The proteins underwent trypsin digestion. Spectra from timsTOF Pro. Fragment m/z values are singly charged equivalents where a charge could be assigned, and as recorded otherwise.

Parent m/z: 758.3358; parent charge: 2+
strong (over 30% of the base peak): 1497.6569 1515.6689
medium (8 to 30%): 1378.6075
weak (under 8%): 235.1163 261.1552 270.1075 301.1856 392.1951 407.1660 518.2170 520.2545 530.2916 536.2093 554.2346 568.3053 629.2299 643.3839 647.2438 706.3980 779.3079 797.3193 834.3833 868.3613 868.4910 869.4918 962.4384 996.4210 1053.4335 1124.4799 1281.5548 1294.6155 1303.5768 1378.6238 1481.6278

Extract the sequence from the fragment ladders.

The neutral mass is 1514.657 Da for the 2+ precursor at m/z 758.3358.

y ions, from the C-terminus, starting at water plus a proton (19.018):
y2 261.1552: +242.1374 = a gap consistent with E + L/I, or K + N
y3 392.1951: +131.0399 = M
y? 520.2545: +128.0594 = a gap consistent with Q, or A + G
y? 834.3833: +314.1288 = a gap consistent with Q + W
y? 962.4384: +128.0551 = a gap consistent with Q, or A + G
y? 1281.5548: +319.1164 = an unassigned stretch
y? 1378.6075: +97.0527 = P
Delta (MH+ - last y): 137.06 = H

In the b series, reading runs from the N-terminus and begins at a proton (1.007):
b2 235.1163: +234.1090 = a gap consistent with A + Y, or F + S, or H + P
b4 407.1660: +172.0497 = a gap consistent with D + G
b5 554.2346: +147.0686 = F
b? 797.3193: +243.0847 = a gap consistent with D + Q, or E + N, or G + W
b? 868.3613: +71.0420 = A
b? 996.4210: +128.0597 = Q
b? 1053.4335: +57.0125 = G
b? 1124.4799: +71.0464 = A
The last b ion falls 373.17 short of MH+ minus water, which corresponds to an unassigned stretch

The complement of y 834.3833 lies 115.03 from b 797.3193: D

These singly charged ions give only part of the sequence: HP[172.0497]F[128.0551]DAQGAM[242.1374].

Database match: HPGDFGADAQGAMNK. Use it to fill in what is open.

The gap of 172.0497 is GD, calculated 172.048.
The gap of 128.0551 is GA, calculated 128.059.
The gap of 242.1374 is NK, calculated 242.138.
Peptide mass: 1514.657 Da (calculated).

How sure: 99%
Fragment annotation:
* 1515.67 = precursor
* 1378.61 = y14
* 1281.55 = y13
* 520.25 = y5
* 1053.43 = b11
* 235.12 = b2
* 554.23 = b5
* 392.20 = y3
* 1124.48 = b12
* 962.44 = y10
* 261.16 = y2
* 996.42 = b10
* 868.36 = b9
* 779.31 = b8-H2O
* 834.38 = y8
* 270.11 = internal PGD
* 797.32 = b8
* 407.17 = b4
* 518.22 = b11-H2O++